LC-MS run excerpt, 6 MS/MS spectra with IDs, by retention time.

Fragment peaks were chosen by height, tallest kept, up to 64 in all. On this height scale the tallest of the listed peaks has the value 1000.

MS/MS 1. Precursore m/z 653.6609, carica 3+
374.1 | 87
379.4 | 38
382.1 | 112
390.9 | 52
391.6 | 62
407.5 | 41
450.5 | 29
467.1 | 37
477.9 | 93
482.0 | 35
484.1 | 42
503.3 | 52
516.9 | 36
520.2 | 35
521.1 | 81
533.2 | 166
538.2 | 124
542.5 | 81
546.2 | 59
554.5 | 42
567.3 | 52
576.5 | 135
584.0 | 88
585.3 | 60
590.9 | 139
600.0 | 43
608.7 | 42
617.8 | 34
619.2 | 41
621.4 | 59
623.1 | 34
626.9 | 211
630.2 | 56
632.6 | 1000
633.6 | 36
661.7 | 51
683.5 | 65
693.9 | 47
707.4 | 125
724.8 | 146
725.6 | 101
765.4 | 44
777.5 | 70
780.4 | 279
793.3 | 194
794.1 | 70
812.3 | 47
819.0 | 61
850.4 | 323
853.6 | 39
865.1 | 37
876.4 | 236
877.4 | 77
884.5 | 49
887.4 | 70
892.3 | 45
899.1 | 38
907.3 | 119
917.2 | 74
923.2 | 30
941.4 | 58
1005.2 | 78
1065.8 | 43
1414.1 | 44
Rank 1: M[+15.9949]IIHHLDEC[+71.0371]PHSQALK
Confidence in the match: 90%
Alternative assignments: nothing close
Protein's organism: Homo sapiens
Peaks accounted for: y5 = 546.2, y6 = 683.5, y7 = 780.4, y8^2 = 477.9, y9^2 = 542.5, y10^2 = 600.0, y12^2 = 724.8, y13^2 = 793.3, b3 = 374.1, b7 = 876.4, b8^2 = 503.3, b11^2 = 707.4, b15^2 = 907.3, y9-18^2 = 533.2, b14^2 or y14^2 = 850.4, b7+i = 877.4

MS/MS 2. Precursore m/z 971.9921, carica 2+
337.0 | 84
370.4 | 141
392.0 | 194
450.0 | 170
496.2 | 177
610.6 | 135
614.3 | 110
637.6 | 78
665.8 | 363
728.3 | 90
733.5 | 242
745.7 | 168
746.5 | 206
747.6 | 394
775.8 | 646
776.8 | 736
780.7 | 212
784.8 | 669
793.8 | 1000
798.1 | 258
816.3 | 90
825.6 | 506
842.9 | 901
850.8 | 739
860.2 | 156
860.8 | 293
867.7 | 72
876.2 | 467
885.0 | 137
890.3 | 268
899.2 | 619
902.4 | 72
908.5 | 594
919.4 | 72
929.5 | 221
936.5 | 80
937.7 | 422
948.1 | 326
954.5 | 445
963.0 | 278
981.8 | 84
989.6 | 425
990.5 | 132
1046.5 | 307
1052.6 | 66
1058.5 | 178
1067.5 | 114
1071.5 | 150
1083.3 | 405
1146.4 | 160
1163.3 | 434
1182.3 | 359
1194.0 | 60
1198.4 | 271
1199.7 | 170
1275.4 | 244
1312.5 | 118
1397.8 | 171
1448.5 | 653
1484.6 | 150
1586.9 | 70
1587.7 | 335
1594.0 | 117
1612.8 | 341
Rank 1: MIIHHLDEC[+71.0371]PHSQALK
Confidence in the match: 90%
Alternative assignments: nothing close
Protein's organism: Homo sapiens
Peaks accounted for: y8 = 954.5, y9 = 1083.3, y10 = 1198.4, y12 = 1448.5, y13^2 = 793.8, b7 = 860.2, b8 = 989.6, b9 = 1163.3, b11 = 1397.8, b12 = 1484.6, b13 = 1612.8, b15^2 = 899.2, y8-18 = 936.5, b5-18 = 614.3, p-18^2 = 963.0, b8+i = 990.5

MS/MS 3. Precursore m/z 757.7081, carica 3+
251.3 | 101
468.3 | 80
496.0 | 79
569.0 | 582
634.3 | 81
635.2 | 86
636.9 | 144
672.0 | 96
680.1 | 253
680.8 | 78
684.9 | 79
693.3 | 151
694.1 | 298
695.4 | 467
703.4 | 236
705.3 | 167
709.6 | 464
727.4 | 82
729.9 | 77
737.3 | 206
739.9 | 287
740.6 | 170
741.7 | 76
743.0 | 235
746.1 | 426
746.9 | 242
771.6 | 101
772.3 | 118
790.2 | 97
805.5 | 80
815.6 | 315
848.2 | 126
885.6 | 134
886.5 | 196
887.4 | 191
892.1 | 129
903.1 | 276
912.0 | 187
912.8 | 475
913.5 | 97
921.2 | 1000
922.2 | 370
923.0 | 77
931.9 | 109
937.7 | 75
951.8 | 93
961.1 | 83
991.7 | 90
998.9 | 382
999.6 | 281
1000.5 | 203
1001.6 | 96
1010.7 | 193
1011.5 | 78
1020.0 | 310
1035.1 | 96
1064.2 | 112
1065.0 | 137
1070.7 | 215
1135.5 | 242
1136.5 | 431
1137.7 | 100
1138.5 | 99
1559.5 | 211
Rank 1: TSNKPLMIIHHLDEC[+71.0371]PHSQ
Confidence in the match: 90%
Alternative assignments: nothing close
Protein's organism: Homo sapiens
Peaks accounted for: y4 = 468.3, y6 = 771.6, y7 = 886.5, y8 = 999.6, y9 = 1136.5, y15^2 = 921.2, y17^3 = 695.4, b8 = 885.6, b9 = 998.9, b11^2 = 636.9, b14^2 = 815.6, b17-18^2 = 1010.7, y8+i = 1000.5, y9+i = 1137.7

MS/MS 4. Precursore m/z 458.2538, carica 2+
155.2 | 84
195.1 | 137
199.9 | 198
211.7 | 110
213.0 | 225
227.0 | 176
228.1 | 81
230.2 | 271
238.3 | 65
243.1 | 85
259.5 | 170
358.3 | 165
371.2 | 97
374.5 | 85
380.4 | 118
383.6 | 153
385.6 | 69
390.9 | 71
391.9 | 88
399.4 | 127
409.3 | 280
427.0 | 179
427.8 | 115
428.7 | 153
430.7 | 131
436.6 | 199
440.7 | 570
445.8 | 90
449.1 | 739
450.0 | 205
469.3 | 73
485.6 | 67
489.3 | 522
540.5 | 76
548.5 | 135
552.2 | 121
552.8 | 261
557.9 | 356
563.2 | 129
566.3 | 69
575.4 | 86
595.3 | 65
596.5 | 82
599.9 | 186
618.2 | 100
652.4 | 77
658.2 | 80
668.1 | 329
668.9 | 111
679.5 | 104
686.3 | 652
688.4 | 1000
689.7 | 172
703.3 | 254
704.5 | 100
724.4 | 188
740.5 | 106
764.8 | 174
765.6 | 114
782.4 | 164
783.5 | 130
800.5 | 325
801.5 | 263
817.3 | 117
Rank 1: VITIMQNP
Confidence in the match: 95%
Alternative assignments: nothing close
Intensity explained: 31%
Bonds covered: 4 of 7
Protein's organism: Homo sapiens
Order not shown by the fragments: V1-I2, T3-I4, M5-Q6
Peaks accounted for: y2 = 230.2, y4 = 489.3, y6 = 703.3, b2 = 213.0, b6 = 686.3, b7 = 800.5, b2-18 = 195.1, b4-18 = 409.3, b5-18 = 540.5, b7-18 = 782.4, a6 = 658.2, p-18^2 = 449.1

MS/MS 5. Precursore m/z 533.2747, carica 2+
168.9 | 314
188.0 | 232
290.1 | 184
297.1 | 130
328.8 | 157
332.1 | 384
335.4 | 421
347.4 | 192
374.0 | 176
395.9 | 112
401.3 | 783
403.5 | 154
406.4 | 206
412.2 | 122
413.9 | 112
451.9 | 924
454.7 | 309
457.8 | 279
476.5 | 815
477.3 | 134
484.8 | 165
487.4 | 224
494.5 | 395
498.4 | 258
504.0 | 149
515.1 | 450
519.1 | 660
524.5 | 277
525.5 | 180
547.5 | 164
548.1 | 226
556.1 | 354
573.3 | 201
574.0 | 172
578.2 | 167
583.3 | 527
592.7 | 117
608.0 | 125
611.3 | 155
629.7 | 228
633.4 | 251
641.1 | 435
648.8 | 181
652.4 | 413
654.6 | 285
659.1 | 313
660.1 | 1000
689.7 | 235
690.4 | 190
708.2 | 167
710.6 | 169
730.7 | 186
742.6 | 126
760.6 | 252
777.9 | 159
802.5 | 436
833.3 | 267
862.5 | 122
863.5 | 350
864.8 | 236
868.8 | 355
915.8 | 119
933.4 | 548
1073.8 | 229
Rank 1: FTGAGILAMAN
Confidence in the match: 99%
Alternative assignments: nothing close
Intensity explained: 13%
Bonds covered: 4 of 10
Protein's organism: Homo sapiens
Order not shown by the fragments: F1-I6, A8-M9
Peaks accounted for: y5 = 519.1, b7 = 660.1, b9 = 862.5, b10 = 933.4

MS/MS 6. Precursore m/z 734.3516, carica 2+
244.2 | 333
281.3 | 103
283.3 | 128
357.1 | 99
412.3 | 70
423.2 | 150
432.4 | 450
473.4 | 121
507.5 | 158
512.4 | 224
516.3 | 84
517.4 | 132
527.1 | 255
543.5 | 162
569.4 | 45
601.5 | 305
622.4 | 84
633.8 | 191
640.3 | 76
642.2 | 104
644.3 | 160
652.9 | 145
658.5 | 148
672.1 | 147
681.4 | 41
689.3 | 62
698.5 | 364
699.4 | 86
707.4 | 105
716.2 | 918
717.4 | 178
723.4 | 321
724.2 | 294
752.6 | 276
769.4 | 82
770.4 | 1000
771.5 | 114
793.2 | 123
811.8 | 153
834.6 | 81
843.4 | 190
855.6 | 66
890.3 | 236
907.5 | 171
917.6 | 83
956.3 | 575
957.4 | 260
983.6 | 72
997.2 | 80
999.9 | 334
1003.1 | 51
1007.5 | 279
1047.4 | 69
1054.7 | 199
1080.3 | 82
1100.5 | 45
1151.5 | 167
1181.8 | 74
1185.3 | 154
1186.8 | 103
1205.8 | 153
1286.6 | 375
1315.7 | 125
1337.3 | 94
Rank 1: GWGDQLIWTQTY
Confidence in the match: 99%
Alternative assignments: nothing close
Intensity explained: 34%
Bonds covered: 4 of 11
Protein's organism: Homo sapiens
Order not shown by the fragments: G1-W2, G3-I7, T9-T11
Peaks accounted for: y4 = 512.4, y5 = 698.5, b2 = 244.2, b7 = 770.4, b8 = 956.3, b11 = 1286.6, y5-17 = 681.4, y7-17 = 907.5, b5-17 = 527.1, b6-17 = 640.3, a5 = 516.3, y2 or b3-18 = 283.3, y5+i = 699.4, b7+i = 771.5, b8+i = 957.4

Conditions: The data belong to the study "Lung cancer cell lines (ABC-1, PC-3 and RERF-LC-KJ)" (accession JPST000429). organism=Homo sapiens. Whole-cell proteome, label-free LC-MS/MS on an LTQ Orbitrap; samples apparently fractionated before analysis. The sample: strain: RERF-LC-KJ; material: cells; health: lung adenocarcinoma. The proteins were cleaved with trypsin. Acquired on LTQ Orbitrap with CID. Fragment m/z values are accurate only to about 0.5.